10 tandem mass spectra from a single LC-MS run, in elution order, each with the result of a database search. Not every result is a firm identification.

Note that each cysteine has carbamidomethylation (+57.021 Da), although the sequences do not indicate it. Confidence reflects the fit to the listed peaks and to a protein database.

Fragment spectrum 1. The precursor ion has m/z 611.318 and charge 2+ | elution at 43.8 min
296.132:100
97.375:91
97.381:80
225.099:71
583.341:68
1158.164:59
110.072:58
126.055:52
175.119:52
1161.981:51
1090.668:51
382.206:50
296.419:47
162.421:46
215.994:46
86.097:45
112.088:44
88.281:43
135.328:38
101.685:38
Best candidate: unassigned
Observed mass: 1220.621 Da

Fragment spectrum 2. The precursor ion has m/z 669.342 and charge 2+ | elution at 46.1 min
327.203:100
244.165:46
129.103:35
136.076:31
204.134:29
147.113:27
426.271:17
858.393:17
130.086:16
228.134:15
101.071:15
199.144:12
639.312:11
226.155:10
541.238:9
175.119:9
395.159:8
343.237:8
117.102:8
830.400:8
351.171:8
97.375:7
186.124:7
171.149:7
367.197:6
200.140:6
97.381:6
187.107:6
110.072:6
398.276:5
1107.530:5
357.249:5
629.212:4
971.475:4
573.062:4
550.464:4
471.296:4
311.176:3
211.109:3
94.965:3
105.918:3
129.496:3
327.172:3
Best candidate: VQTERDELYGK
Conf.: very likely, 90%
Calculated monoisotopic mass: 1336.6623 Da | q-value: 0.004 | Observed mass: 1336.669 Da
Explained peaks:
101.071,immonium Q
129.103,y1-H2O
130.086,y1-NH3
136.076,immonium Y
147.113,y1
186.124,y2-H2O
187.107,y2-NH3
200.140,a2
204.134,y2
211.109,b2-NH3
228.134,b2
367.197,y3
830.400,a7
858.393,b7
971.475,b8

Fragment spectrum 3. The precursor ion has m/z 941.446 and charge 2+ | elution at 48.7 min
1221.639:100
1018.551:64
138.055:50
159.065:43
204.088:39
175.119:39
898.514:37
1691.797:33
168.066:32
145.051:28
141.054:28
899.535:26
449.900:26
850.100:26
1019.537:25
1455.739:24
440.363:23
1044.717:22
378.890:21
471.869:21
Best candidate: not identified
Observed mass: 1880.877 Da

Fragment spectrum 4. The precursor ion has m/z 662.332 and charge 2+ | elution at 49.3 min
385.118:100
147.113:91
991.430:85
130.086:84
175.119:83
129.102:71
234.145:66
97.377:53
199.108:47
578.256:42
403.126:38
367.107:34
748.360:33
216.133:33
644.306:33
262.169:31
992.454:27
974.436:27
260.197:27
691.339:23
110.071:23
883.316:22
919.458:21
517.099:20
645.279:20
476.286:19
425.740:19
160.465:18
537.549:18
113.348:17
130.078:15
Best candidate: RYEEIGQDVSK
Conf.: near certain, 98%
Calculated monoisotopic mass: 1322.6466 Da | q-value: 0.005 | Observed mass: 1322.649 Da
Explained peaks:
129.102,y1-H2O
130.086,y1-NH3
147.113,y1
216.133,y2-H2O
234.145,y2
578.256,b4
691.339,b5
748.360,b6

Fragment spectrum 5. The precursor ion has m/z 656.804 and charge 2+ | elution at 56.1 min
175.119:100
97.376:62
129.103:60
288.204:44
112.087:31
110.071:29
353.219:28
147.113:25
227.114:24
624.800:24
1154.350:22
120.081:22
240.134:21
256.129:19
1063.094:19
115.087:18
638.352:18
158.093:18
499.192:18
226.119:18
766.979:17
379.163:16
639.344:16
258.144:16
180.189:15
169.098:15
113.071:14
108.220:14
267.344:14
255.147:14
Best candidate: not identified
Observed mass: 1311.593 Da

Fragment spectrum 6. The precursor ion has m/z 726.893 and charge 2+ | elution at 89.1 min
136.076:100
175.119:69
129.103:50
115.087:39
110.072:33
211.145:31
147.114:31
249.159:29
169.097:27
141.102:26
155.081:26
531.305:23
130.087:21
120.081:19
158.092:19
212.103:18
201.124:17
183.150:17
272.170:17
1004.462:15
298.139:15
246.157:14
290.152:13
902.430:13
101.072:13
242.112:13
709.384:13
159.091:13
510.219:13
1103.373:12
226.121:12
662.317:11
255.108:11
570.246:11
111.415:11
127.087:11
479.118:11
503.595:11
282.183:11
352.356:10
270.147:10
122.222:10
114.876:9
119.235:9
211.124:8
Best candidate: no confident match
Observed mass: 1451.771 Da

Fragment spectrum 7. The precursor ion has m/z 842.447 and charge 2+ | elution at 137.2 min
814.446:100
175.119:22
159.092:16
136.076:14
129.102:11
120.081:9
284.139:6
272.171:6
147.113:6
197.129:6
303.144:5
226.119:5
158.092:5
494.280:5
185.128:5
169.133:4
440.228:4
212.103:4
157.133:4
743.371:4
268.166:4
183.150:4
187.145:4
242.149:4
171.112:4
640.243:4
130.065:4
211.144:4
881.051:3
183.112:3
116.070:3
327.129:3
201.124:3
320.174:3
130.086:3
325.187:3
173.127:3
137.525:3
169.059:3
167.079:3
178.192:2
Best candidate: not identified
Observed mass: 1682.879 Da

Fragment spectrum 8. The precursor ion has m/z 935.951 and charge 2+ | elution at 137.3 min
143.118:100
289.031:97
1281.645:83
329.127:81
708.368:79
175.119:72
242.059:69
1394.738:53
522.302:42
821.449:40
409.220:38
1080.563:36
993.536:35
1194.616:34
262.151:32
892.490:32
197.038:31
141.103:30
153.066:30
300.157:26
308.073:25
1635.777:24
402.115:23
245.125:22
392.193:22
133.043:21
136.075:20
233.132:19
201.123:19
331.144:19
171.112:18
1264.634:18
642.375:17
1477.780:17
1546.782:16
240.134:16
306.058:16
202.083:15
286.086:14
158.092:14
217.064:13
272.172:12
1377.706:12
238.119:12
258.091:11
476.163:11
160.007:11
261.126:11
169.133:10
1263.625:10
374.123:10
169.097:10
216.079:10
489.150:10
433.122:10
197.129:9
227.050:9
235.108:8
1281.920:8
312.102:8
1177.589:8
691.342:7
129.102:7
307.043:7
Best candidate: unassigned
Observed mass: 1869.887 Da
Some peaks fit a peptide that may have been co-isolated: AVCM[+15.9949]ISNSTAIGEIFSR (2+, m/z 936.46): b2 171.112, y1 175.119, y2 262.151, b3 331.144, y3 409.220, y4 522.302, y6 708.368, y7 821.449, y8 892.490, y9 993.536, y10 1080.563, y11 1194.616, y12 1281.645

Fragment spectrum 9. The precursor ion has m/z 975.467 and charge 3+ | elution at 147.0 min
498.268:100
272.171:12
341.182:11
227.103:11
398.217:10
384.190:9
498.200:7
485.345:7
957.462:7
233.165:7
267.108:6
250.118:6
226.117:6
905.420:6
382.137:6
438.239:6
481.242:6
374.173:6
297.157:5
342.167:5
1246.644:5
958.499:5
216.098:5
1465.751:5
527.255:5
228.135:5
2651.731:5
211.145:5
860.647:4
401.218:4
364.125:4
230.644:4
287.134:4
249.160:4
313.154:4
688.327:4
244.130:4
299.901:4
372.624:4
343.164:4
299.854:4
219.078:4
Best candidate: FLHEDKPEFINYIAFSCTVDPPER
Conf.: toss-up, 60%
Other contenders: something else (toss-up, 40%)
Observed mass: 2923.379 Da
Explained peaks:
227.103,internal PE
228.135,internal IN
233.165,a2
244.130,internal DK
267.108,internal HE
287.134,y2-NH3
341.182,internal DKP
364.125,internal HED-H2O
374.173,internal PEF
382.137,internal HED
384.190,y3-NH3
398.217,b3
401.218,y3
481.242,y4-NH3
498.268,y4
527.255,b4

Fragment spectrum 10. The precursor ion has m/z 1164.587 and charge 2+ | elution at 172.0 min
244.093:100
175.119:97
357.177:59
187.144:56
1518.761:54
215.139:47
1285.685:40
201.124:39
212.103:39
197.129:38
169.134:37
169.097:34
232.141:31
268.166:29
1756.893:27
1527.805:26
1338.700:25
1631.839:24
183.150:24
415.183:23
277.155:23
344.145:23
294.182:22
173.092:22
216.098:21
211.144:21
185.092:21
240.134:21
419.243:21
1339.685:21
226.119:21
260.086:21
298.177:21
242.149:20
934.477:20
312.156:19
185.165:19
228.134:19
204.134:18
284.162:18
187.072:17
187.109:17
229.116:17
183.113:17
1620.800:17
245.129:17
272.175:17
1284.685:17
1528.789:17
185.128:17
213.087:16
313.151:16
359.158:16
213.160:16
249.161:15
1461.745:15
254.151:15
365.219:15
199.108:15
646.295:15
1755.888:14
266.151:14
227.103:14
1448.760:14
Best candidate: none found
Observed mass: 2327.159 Da

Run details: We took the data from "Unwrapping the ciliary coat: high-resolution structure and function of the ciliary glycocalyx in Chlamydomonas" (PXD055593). The sample was sourced from Chlamydomonas reinhardtii. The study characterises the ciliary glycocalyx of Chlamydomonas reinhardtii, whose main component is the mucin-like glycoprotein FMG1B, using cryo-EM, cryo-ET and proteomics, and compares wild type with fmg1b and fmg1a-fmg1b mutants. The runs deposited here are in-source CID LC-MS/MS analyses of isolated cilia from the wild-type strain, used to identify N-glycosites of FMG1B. Recorded for this sample: strain: M32; genotype: wild type; material: isolated cilia. Proteins were digested with trypsin. Fragmentation by HCD; spectra measured on Q Exactive HF.